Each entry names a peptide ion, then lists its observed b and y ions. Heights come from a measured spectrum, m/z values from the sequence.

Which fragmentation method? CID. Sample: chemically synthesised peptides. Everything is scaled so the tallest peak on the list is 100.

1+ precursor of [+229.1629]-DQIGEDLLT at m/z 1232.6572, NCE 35
345.20: 2 b1
473.26: 11 b2
586.34: 13 b3
643.36: 6 b4
772.40: 18 b5
887.43: 100 b6
888.47: 6 y8
1000.51: 72 b7
1113.60: 96 b8

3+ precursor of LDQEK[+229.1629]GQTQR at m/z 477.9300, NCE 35
175.12: 6 y1
202.62: 1 y3^2
229.12: 18 b2
303.18: 10 y2
357.18: 19 b3
404.23: 56 y3
422.24: 66 b5^2
450.75: 14 b6^2
473.79: 3 y6^2
486.22: 8 b4
514.78: 19 b7^2
532.28: 15 y4
538.31: 47 y7^2
565.31: 7 b8^2
589.31: 94 y5
602.34: 100 y8^2
629.34: 8 b9^2
659.85: 33 y9^2

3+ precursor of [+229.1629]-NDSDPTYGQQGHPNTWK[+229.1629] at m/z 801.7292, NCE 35
344.21: 3 b1
376.28: 10 y1
437.75: 5 y5^2
459.24: 13 b2
506.28: 4 y6^2
534.79: 3 y7^2
546.27: 2 b3
562.36: 8 y2
598.82: 5 y8^2
661.30: 84 b4
662.85: 29 y9^2
663.40: 16 y3
758.35: 5 b5
765.34: 62 b12^2
772.89: 4 y11^2
777.45: 10 y4
813.87: 1 b13^2
823.42: 2 y12^2
859.40: 7 b6
870.89: 8 b14^2
871.94: 100 y13^2
874.50: 100 y5
921.42: 3 b15^2
929.46: 1 y14^2
972.97: 3 y15^2
1011.56: 4 y6
1014.46: 3 b16^2
1022.46: 9 b7
1030.49: 2 y16^2
1068.58: 7 y7
1079.48: 5 b8
1196.64: 2 y8
1207.54: 8 b9
1335.60: 6 b10
1392.62: 10 b11
1529.68: 3 b12

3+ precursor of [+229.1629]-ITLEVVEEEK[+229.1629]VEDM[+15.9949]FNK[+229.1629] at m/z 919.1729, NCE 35
686.43: 7 b4
742.91: 7 y8^2
784.42: 20 y4
785.50: 13 b5
814.98: 7 b10^2
864.51: 20 b11^2
884.57: 13 b6
929.03: 13 b12^2
986.55: 100 b13^2
1013.61: 7 b7
1035.55: 7 y13^2
1207.13: 20 y16^2

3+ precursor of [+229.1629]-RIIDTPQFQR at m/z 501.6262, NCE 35
175.12: 3 y1
193.64: 2 b1^2
250.18: 2 b2^2
306.72: 3 b3^2
338.18: 6 y5^2
364.24: 100 b4^2
414.76: 9 b5^2
450.25: 4 y3
527.32: 11 b7^2
578.30: 4 y4
600.85: 5 b8^2
664.88: 11 b9^2
675.36: 15 y5
727.47: 2 b4
776.40: 30 y6
891.43: 1 y7

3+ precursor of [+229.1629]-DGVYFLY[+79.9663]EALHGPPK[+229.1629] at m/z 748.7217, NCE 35
285.69: 2 y3^2
314.21: 2 y4^2
345.20: 10 b1
376.28: 62 y1
382.73: 23 y5^2
402.22: 3 b2
439.28: 7 y6^2
473.33: 26 y2
474.80: 9 y7^2
501.29: 7 b3
539.32: 6 y8^2
570.38: 51 y3
627.40: 100 y4
660.83: 10 y9^2
664.35: 30 b4
717.37: 38 y10^2
764.46: 15 y5
790.91: 8 y11^2
809.38: 48 b11^2
811.42: 15 b5
837.89: 75 b12^2
872.44: 12 y12^2
877.55: 8 y6
886.42: 8 b13^2
924.50: 19 b6
934.94: 6 b14^2
948.58: 3 y7
950.48: 17 y14^2
1077.63: 1 y8
1167.53: 6 b7
1296.58: 4 b8
1367.61: 13 b9
1480.70: 28 b10

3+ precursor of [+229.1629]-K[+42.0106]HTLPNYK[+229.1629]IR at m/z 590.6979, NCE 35
175.12: 6 y1
269.17: 4 b2^2
288.20: 2 y2
319.69: 11 b3^2
376.24: 7 b4^2
400.28: 28 b1
404.77: 3 y4^2
461.79: 2 y5^2
481.78: 3 b6^2
510.31: 50 y6^2
537.33: 14 b2
563.32: 9 b7^2
566.86: 17 y7^2
617.38: 21 y8^2
638.38: 8 b3
645.46: 3 y3
685.91: 72 y9^2
741.95: 26 b8^2
751.47: 29 b4
798.49: 57 b9^2
808.52: 100 y4
922.57: 3 y5
962.56: 2 b6
1019.62: 27 y6
1132.70: 3 y7
1233.75: 3 y8

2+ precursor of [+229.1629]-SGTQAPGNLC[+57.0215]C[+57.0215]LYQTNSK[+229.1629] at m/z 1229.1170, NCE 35
374.22: 3 b2
376.28: 5 y1
463.31: 10 y2
475.27: 11 b3
577.35: 11 y3
603.33: 55 b4
674.37: 66 b5
678.40: 21 y4
771.42: 4 b6
806.46: 20 y5
828.44: 4 b7
892.44: 12 y13^2
927.96: 2 y14^2
942.48: 23 b8
969.52: 31 y6
991.98: 1 y15^2
1055.57: 18 b9
1071.02: 1 y17^2
1082.60: 12 y7
1242.64: 13 y8
1375.63: 9 b11
1402.67: 28 y9
1488.71: 15 b12
1515.75: 16 y10
1629.79: 6 y11
1651.78: 17 b13
1686.81: 7 y12
1779.84: 13 b14
1783.87: 100 y13
1854.90: 15 y14
1880.88: 5 b15
1982.96: 2 y15
1994.93: 5 b16

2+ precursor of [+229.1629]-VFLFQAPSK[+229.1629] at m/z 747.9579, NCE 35
329.24: 22 b1
376.28: 13 y1
463.31: 4 y2
476.31: 31 b2
560.36: 100 y3
589.39: 43 b3
631.40: 49 y4
736.46: 24 b4
759.46: 14 y5
864.52: 51 b5
906.52: 41 y6
935.56: 57 b6
1019.61: 18 y7
1119.64: 3 b8
1166.68: 32 y8